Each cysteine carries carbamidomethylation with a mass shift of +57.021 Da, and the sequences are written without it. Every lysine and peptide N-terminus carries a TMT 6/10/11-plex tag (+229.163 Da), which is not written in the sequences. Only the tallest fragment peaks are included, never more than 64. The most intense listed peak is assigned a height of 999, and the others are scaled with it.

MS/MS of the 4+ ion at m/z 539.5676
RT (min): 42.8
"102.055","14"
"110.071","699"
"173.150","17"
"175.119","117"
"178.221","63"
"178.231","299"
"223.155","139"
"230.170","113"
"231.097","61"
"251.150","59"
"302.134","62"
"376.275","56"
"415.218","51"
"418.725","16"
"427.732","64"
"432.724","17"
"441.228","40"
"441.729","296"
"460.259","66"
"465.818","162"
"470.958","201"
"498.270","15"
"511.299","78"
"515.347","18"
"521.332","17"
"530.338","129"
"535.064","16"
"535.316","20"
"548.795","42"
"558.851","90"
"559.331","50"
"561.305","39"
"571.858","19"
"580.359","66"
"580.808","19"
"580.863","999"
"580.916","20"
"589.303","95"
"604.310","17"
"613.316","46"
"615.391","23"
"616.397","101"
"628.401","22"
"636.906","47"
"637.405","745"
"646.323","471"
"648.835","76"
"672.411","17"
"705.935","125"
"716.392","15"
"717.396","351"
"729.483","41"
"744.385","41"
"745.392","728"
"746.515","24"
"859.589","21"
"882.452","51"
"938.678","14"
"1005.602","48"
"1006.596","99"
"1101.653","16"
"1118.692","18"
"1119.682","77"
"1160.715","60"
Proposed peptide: TEEGVHITEALITKR
Confidence: secure, 99%
Could also be: none close
Modifications: only the fixed ones
Molecular formula: C89[13C]8H165N23[15N]2O29
Monoisotopic mass: 2154.2414 Da
Matched intensity: 83%
Source protein: Leucine-rich repeat-containing protein 46 (Lrrc46, Q6AXZ2)
Residues: 15-29
Observed mass: 2154.241 Da
Residues the ladder does not order: T1-E2, I12-K14
Peak labels: Imm-E at 102.055 | Imm-H at 110.071 | y_1+ at 175.119 | internal-HI-CO at 223.155 | cleaved tag at 230.170 | internal-TE at 231.097 | internal-HI at 251.150 | internal-TEA at 302.134 | internal-ITEA at 415.218 | b_6-H2O++ at 432.724 | b_6++ at 441.729 | b_2+ at 460.259 | y_6++ at 465.818 | y_10+++ at 470.958 | b_7++ at 498.270 | y_2-NH3+ at 515.347 | y_7-H2O++ at 521.332 | y_7++ at 530.338 | parent-H2O++++ at 535.064 | parent-H2O++++ iso1 at 535.316 | b_8++ at 548.795 | a_3+ at 561.305 | y_8-H2O++ at 571.858 | y_8++ at 580.863 | b_3+ at 589.303 | b_9-H2O++ at 604.310 | b_9++ at 613.316 | y_3-NH3+ at 616.397 | y_9-H2O++ at 628.401 | y_9++ at 637.405 | b_4+ at 646.323 | b_10++ at 648.835 | y_10++ at 705.935 | a_5+ at 717.396 | y_4-NH3+ at 729.483 | b_5+ at 745.392 | y_4+ at 746.515 | y_5+ at 859.589 | b_6+ at 882.452 | y_8+ at 1160.715

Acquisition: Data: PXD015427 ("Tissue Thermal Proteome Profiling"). The biological material was derived from Rattus norvegicus. enzyme=trypsin. Acquired on Q Exactive with HCD.